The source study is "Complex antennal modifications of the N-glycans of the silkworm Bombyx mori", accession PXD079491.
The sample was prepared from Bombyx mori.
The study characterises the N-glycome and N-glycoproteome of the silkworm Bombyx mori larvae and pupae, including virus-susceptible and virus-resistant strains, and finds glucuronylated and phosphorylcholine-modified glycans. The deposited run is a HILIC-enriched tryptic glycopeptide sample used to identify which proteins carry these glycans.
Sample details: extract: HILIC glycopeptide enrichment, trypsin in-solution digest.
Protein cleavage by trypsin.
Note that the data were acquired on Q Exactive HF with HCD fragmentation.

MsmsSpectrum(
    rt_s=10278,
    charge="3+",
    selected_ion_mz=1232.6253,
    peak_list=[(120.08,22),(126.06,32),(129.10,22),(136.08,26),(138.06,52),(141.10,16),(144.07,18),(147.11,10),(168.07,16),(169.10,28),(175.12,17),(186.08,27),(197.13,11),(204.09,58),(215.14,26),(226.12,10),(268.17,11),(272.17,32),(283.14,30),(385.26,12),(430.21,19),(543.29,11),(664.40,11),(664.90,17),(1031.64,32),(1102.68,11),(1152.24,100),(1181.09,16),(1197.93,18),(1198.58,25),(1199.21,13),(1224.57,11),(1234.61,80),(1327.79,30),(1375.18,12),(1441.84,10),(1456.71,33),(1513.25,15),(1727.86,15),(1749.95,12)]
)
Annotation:
120.08 → F immonium
136.08 → Y immonium
175.12 → y1
215.14 → a2
272.17 → y2
283.14 → int(PAN)
385.26 → y3
430.21 → int(PANF)
543.29 → int(PANFI)
664.40 → y12++
664.90 → y12++ isotope
1031.64 → y9
1102.68 → y10
1327.79 → y12
1441.84 → y13
Top candidate: EIPANFIYEDEQC(+57.02)VAFNDVNPQAPTHVLVIPR (confidence 60%) or other (confidence 40%)
Precursor neutral mass: 3694.854 Da